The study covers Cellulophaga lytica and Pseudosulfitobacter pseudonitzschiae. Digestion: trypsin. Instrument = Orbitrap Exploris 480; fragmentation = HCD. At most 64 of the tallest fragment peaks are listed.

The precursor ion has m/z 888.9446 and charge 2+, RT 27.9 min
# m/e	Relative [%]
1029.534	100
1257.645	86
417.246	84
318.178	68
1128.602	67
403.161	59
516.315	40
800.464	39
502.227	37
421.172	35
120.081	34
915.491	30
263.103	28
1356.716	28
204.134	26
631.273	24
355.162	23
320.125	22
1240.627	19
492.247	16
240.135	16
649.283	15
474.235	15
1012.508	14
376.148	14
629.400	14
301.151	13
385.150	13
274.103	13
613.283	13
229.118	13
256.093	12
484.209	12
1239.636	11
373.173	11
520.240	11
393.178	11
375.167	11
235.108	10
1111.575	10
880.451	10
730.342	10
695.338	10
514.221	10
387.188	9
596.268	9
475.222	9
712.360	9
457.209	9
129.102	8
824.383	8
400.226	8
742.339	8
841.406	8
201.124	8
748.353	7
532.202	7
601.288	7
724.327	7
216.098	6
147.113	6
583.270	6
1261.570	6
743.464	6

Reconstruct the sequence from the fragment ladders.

The precursor's neutral mass is 1775.875 Da, given m/z 888.9446 and charge 2+.

Reading the y ions from the C-terminus, with water plus a proton (19.018) as the start:
y1 147.113: +128.095 = K
y2 204.134: +57.021 = G
y3 318.178: +114.044 = N
y4 417.246: +99.068 = V
y5 516.315: +99.069 = V
y6 629.400: +113.085 = L/I
y8 800.464: +171.064 = a mass that would fit G + N
y9 915.491: +115.027 = D
y10 1029.534: +114.043 = N
y11 1128.602: +99.068 = V
y12 1257.645: +129.043 = E
y13 1356.716: +99.071 = V
MH+ - last y ion: 420.17 = a gap, left open

Here is the b series, read from the N-terminus and starting from a proton (1.007):
b2 263.103: +262.096 = a mass that would fit D + F, or M + M
b3 320.125: +57.022 = G
b4 421.172: +101.047 = T
b5 520.240: +99.068 = V
b6 649.283: +129.043 = E
b7 748.353: +99.070 = V
b(n) 1261.570: +513.217 = a gap, left open

So far the sequence reads [262.096]GTVEVND[171.064]LVVNGK, with masses in place of the unread parts. L = Leu or Ile.

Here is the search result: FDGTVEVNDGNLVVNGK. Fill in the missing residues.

FD accounts for the 262.096 gap (calc. 262.095).
GN accounts for the 171.064 gap (calc. 171.064).
Its calculated mass is 1775.869 Da, and the precursor gives 1775.875.

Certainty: very strong, 99%
Ions assigned:
Imm-F 120.08
y_1-H2O 129.10
y_1 147.11
internal TV 201.12
y_2 204.13
internal VE 229.12
a_2 235.11
internal DGT-H2O 256.09
b_2 263.10
internal DGT 274.10
y_3-NH3 301.15
y_3 318.18
b_3 320.13
internal DGTV 373.17
internal GTVE 387.19
a_4 393.18
b_4-H2O 403.16
y_4 417.25
b_4 421.17
a_5 492.25
b_5-H2O 502.23
y_5 516.32
b_5 520.24
y_6 629.40
b_6-H2O 631.27
b_6 649.28
b_7-H2O 730.34
b_7 748.35
y_8 800.46
y_9 915.49
y_10-NH3 1012.51
y_10 1029.53
y_11-NH3 1111.58
y_11 1128.60
y_12-H2O 1239.64
y_12-NH3 1240.63
y_12 1257.65
b_12 1261.57
y_13 1356.72